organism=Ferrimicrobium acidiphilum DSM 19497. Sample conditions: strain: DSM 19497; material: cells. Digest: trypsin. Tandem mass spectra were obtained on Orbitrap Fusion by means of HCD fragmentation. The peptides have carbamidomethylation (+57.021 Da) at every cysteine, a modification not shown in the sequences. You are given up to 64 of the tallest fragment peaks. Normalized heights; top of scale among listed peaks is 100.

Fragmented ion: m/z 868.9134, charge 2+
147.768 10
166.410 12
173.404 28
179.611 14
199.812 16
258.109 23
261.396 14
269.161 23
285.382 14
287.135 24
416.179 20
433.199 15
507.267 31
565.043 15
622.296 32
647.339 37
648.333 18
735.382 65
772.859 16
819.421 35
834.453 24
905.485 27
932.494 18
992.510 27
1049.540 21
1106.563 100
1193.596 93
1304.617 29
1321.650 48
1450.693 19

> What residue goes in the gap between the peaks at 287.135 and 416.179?
Observed 129.044, residue mass 129.043, matched to glutamate (E).

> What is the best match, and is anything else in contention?
1. TGQEQSGGSAVLDQFGR (99%)

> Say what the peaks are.
ion	m/z
internal QE	258.109
b3	287.135
b4	416.179
y4	507.267
y5	622.296
y6	735.382
y7	834.453
y8	905.485
y9	992.510
y10	1049.540
y11	1106.563
y12	1193.596
y13-NH3	1304.617
y13	1321.650
y14	1450.693

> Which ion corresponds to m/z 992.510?
The ion y9 gives the peak at m/z 992.510; it corresponds to the last 9 residues (SAVLDQFGR), charge 1+.

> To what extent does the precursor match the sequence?
Referenced to the computed m/z of 868.9135, the error is -0.2 ppm.